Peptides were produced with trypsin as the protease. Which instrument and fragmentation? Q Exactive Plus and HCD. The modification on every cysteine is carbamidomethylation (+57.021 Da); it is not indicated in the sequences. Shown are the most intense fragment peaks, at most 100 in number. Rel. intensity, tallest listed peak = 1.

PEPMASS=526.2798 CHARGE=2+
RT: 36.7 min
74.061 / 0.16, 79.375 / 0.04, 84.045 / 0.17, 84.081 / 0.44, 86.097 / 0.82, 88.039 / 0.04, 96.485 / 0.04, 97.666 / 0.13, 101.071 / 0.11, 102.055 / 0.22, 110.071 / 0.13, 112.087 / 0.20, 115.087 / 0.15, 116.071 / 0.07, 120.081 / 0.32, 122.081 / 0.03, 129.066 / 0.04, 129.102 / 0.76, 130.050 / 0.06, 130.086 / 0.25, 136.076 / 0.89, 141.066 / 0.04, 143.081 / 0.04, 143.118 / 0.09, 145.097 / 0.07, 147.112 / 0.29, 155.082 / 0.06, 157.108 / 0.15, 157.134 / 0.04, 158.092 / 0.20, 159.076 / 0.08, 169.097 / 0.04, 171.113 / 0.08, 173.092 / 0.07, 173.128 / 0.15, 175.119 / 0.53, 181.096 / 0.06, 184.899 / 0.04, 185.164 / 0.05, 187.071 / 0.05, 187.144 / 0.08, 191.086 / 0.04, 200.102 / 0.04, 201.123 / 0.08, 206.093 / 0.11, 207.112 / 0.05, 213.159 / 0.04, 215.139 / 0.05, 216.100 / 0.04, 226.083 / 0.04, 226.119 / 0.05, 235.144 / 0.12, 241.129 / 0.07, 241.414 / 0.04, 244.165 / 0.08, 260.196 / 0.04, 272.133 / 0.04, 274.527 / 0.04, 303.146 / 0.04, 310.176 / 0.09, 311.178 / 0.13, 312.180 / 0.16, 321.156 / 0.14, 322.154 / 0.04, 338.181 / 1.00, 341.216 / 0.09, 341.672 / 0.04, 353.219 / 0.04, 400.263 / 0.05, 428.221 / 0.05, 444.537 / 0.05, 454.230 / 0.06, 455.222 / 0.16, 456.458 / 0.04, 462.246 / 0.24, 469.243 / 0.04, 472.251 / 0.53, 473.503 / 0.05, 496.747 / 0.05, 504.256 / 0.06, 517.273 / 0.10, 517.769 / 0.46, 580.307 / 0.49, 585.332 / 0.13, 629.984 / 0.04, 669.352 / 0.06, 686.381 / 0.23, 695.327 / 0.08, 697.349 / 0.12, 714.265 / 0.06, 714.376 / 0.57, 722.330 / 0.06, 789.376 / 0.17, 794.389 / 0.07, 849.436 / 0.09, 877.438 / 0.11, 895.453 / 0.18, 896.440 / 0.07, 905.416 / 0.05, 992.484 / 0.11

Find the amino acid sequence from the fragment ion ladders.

The precursor ion (m/z 526.2798, charge 2+) has a neutral mass of 1050.545 Da.

y ladder from the C-terminus, baseline water + proton = 19.018:
y1 175.119: +156.101 = R
y2 338.181: +163.062 = Y
y4 580.307: +242.126 = a gap that could be E + L/I, or K + N
y5 695.327: +115.020 = D
y7 895.453: +200.126 = a gap that could be L/I + S, or T + V
Between the last y ion and the whole peptide (MH+): 156.10 = R

b ladder as read from the N-terminus, with a proton (1.007) as the base:
b(n) 472.251: +471.244 = an unread stretch
b(n) 585.332: +113.081 = L/I
b(n) 714.376: +129.044 = E
b(n) 877.438: +163.062 = Y
End of the b ladder to MH+ - H2O: 156.10 = R

Putting the steps together: R<gap 200.126>DLEYR. This is not a full sequence. Each L may be isoleucine.

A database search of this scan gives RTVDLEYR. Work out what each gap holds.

200.126: TV, 200.116 by calculation
Calculated mass 1050.546 Da; observed 1050.545 Da.

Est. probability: 0.99
Peak annotations: 175.119 [y1], 338.181 [y2], 580.307 [y4], 695.327 [y5], 895.453 [y7], 472.251 [b4], 585.332 [b5], 714.376 [b6], 877.438 [b7], 157.108 [y1-H2O], 158.092 [y1-NH3], 321.156 [y2-NH3], 241.129 [b2-NH3], 455.222 [b4-NH3], 697.349 [b6-NH3], 686.381 [a6], 517.273 [parent-H2O²⁺], 517.769 [parent-NH3²⁺], 173.128 [int TV-CO], 201.123 [int TV], 74.061 [immonium T], 84.045 [immonium E-H2O], 86.097 [immonium L/I], 88.039 [immonium D], 102.055 [immonium E], 112.087 [immonium R-NH3], 136.076 [immonium Y]